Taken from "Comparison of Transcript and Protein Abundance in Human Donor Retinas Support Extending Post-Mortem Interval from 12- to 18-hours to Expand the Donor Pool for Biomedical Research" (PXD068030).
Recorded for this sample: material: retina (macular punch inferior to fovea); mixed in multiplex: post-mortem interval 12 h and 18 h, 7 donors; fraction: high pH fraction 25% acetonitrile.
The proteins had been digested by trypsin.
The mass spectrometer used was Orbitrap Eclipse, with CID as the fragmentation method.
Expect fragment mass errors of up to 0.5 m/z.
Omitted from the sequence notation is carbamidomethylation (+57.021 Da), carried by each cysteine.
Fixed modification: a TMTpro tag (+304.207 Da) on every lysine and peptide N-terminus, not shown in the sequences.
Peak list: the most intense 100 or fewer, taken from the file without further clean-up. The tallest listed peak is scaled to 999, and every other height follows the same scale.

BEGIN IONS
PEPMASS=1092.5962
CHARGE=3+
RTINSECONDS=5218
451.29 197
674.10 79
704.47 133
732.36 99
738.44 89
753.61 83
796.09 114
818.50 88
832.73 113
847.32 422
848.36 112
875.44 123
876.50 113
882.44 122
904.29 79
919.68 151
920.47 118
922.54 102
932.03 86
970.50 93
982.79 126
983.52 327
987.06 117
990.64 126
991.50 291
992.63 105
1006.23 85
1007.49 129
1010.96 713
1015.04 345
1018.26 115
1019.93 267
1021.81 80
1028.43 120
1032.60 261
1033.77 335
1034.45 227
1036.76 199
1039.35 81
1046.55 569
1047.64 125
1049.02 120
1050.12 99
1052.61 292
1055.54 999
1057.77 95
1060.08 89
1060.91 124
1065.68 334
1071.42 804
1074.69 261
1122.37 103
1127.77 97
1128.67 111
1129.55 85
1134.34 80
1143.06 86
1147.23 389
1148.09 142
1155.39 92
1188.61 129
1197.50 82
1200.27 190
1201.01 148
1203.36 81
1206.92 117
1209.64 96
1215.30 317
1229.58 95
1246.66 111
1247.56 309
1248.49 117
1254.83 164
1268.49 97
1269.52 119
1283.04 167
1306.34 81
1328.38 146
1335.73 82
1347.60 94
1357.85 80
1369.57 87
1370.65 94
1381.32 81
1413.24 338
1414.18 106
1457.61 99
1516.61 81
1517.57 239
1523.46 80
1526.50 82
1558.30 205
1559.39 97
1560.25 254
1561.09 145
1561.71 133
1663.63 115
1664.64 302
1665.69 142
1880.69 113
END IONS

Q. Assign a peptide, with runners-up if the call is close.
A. EQGIDGETLPLLTEEHLLTNM(+15.99)GLK
P(correct): 0.99

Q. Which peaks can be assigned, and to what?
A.
1071.42,y16(2+)
847.32,b5
1147.23,b18(2+)
1015.04,y15(2+)
1413.24,b23(2+)
1033.77,b16(2+) or b7
983.52,y6
1215.30,y19(2+)
1247.56,b9
451.29,y1
1254.83,b20(2+)
1328.38,b21(2+)
882.44,y5
1248.49,b9 iso1
848.36,b5 iso1
1122.37,y17(2+)
732.36,b4
1457.61,b11
1209.64,y8
1229.58,b9-18
738.44,y10(2+)
1197.50,b19(2+)
1134.34,b8
1357.85,y22(2+)
674.10,y9(2+)
904.29,b6